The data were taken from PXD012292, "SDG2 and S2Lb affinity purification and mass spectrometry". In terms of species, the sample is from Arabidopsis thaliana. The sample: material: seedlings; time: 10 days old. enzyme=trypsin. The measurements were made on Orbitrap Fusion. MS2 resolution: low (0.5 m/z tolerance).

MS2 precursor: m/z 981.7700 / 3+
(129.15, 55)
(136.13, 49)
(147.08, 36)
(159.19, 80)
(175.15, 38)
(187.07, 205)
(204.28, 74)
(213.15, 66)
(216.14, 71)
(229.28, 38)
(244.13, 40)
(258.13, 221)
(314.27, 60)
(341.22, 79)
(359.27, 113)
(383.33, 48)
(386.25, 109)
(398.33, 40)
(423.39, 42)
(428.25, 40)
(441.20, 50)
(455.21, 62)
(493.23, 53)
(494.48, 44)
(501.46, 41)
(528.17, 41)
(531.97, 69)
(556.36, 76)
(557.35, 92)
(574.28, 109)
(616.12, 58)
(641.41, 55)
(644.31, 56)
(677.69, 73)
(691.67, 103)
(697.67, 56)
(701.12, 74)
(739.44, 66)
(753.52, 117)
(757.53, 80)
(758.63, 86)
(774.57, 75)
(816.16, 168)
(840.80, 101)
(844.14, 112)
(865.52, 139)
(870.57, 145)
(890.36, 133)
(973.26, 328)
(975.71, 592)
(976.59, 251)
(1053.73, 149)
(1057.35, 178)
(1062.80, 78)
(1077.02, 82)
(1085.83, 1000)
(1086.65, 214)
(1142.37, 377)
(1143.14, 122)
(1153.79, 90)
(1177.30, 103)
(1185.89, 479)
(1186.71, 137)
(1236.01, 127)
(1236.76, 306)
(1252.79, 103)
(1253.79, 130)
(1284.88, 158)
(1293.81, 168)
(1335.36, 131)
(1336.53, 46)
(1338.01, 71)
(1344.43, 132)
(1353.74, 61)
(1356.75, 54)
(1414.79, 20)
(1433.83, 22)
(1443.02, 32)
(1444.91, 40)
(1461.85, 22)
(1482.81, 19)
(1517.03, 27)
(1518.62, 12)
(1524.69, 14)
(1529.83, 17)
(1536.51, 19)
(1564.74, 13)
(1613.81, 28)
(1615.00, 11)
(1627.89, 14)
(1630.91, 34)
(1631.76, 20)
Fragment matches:
  147.08 y1 +K
  493.23 y4 +AM[+15.9949]Q
  1353.74 y12
  758.63 y13^2+ +Y
  816.16 y14^2+ +N
  865.52 y15^2+ +V
  975.71 y17^2+ +GY
  1057.35 y18^2+ +Y
  1085.83 y19^2+ +G
  1142.37 y20^2+ +L
  1185.89 y21^2+ +S
  1236.01 y22^2+ +T
  187.07 b2 +DA
  258.13 b3 +A
  359.27 b4 +T
  574.28 b6 +NT
  1335.36 b25^2+
  129.15 y1-H2O
  341.22 b4-H2O
  455.21 b5-H2O
  556.36 b6-H2O
  557.35 b6-NH3
  644.31 b7-NH3
  1252.79 b24-H2O^2+
  159.19 a2
  136.13 imm(Y)
Peptide call: DAATNTSLGYGYVNYSNTDDAEKAM[+15.9949]QK
Probability: 0.99
Chemical formula: C123H187N33O49S
Calculated monoisotopic mass: 2942.2876 Da
Precursor mass error: +0.2 ppm
Intensity explained: 48%
Bonds covered: 16 of 26
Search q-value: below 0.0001
Stretches of unproven order: D1-A2, G11-Y12, S16-K23, A24-M25